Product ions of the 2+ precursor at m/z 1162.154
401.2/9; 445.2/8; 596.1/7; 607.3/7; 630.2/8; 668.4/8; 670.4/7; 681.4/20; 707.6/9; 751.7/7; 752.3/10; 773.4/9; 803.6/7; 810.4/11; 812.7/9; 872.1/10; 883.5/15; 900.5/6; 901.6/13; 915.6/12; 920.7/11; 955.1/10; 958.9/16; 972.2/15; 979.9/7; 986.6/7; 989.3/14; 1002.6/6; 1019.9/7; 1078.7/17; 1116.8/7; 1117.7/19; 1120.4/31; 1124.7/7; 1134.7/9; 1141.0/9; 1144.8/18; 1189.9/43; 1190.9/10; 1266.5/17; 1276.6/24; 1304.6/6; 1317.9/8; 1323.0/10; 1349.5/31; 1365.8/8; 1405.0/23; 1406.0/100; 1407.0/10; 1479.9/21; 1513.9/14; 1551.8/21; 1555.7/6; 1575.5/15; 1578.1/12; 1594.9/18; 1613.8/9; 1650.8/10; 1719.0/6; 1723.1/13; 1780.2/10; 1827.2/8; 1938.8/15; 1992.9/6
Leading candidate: VSAQNTFGISEPLEVASIVIIK[Label:13C(6)15N(2)] (probable)
Mods: a heavy SILAC label on K22
Elemental formula: C99[13C]6H175N23[15N]2O33
Intensity explained: 29%
Bonds covered: 5 of 21
From protein: Titin (Ttn, A2ASS6)
Interpreted peaks:
401.2/9 = unknown; 445.2/8 = unknown; 596.1/7 = unknown; 607.3/7 = unknown; 630.2/8 = unknown; 668.4/8 = unknown; 670.4/7 = unknown; 681.4/20 = unknown; 707.6/9 = unknown; 751.7/7 = y7; 752.3/10 = unknown; 773.4/9 = unknown; 803.6/7 = unknown; 810.4/11 = unknown; 812.7/9 = unknown; 872.1/10 = unknown; 883.5/15 = unknown; 900.5/6 = b9-H2O; 901.6/13 = b9-NH3; 915.6/12 = unknown; 920.7/11 = unknown; 955.1/10 = unknown; 958.9/16 = unknown; 972.2/15 = unknown; 979.9/7 = y9; 986.6/7 = unknown; 989.3/14 = unknown; 1002.6/6 = unknown; 1019.9/7 = unknown; 1078.7/17 = unknown; 1116.8/7 = b11-H2O; 1117.7/19 = b11-NH3; 1120.4/31 = unknown; 1124.7/7 = unknown; 1134.7/9 = b11; 1141.0/9 = unknown; 1144.8/18 = unknown; 1189.9/43 = y11; 1190.9/10 = y11 iso1; 1266.5/17 = unknown; 1276.6/24 = unknown; 1304.6/6 = unknown; 1317.9/8 = unknown; 1323.0/10 = unknown; 1349.5/31 = unknown; 1365.8/8 = unknown; 1405.0/23 = unknown; 1406.0/100 = y13; 1407.0/10 = y13 iso1; 1479.9/21 = unknown; 1513.9/14 = unknown; 1551.8/21 = unknown; 1555.7/6 = b15-NH3; 1575.5/15 = unknown; 1578.1/12 = unknown; 1594.9/18 = unknown; 1613.8/9 = unknown; 1650.8/10 = unknown; 1719.0/6 = unknown; 1723.1/13 = y16; 1780.2/10 = unknown; 1827.2/8 = b18-NH3; 1938.8/15 = unknown; 1992.9/6 = unknown

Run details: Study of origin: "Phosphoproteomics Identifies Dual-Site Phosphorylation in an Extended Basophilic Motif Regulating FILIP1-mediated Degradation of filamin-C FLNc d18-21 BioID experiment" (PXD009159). Species sampled: Mus musculus. Experimental condition: strain: C2; material: myotubes; treatment: electrical pulse stimulation 4 h; time: differentiation day 4; extract: streptavidin pull-down of biotinylated proteins; mixed conditions: BirA* control, BirA*-FLNc d18-21 with biotin, BirA*-FLNc d18-21 without biotin. Peptides were produced with trypsin as the protease. Source instrument: LTQ Orbitrap Elite. Fragment m/z values are accurate only to about 0.5.